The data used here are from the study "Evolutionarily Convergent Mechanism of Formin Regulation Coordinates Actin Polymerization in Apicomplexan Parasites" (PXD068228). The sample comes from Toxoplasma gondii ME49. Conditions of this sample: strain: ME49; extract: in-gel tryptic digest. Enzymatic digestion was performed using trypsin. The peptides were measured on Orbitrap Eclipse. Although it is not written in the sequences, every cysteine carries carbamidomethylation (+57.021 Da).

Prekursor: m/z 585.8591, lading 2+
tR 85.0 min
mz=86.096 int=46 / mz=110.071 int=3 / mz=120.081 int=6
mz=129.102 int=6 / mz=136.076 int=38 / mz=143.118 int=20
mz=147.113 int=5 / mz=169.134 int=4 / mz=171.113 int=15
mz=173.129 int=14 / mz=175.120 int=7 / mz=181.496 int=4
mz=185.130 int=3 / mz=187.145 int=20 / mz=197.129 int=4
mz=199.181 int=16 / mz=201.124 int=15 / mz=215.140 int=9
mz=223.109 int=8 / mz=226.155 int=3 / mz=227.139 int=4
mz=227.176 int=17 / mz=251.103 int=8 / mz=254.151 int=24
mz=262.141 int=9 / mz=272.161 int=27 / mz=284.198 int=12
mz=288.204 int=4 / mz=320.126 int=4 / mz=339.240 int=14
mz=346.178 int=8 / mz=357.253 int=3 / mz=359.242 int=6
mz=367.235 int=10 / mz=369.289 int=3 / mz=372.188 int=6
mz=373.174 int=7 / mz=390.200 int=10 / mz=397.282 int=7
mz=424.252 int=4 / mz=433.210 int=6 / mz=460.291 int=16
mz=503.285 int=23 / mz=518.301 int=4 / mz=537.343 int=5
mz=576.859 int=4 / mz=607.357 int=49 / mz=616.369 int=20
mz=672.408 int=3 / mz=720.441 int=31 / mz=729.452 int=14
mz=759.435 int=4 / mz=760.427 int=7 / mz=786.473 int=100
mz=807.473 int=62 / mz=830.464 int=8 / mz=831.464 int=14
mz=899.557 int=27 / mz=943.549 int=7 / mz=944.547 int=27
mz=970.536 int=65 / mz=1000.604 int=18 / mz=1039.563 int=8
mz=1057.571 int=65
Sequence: GLTIGLILQDK
Confidence in the match: high, 99%
Modified residues: none
Calculated mass: 1169.7020 Da
Intensity explained: 41%
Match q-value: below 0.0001
Protein: IMC sub-compartment protein ISP2 (ISP2, A0A125YYN0)
Observed mass: 1169.704 Da
Order not shown by the fragments: G1-L2
Ions assigned: y7 at 786.473, immonium L/I at 86.096, b3 at 272.161, y8 at 899.557, b3-H2O at 254.151, y4 at 503.285, a2 at 143.118, y5 at 616.369, y9 at 1000.604, b2 at 171.113, y6 at 729.452, int(IGL) at 284.198, y3 at 390.200, b4-H2O at 367.235, y2 at 262.141, y3-NH3 at 373.174, int(IGLI) at 397.282, y3-H2O at 372.188, y1-H2O at 129.102, b6-H2O at 537.343, y1 at 147.113, prec-H2O^2 at 576.859, b5-H2O at 424.252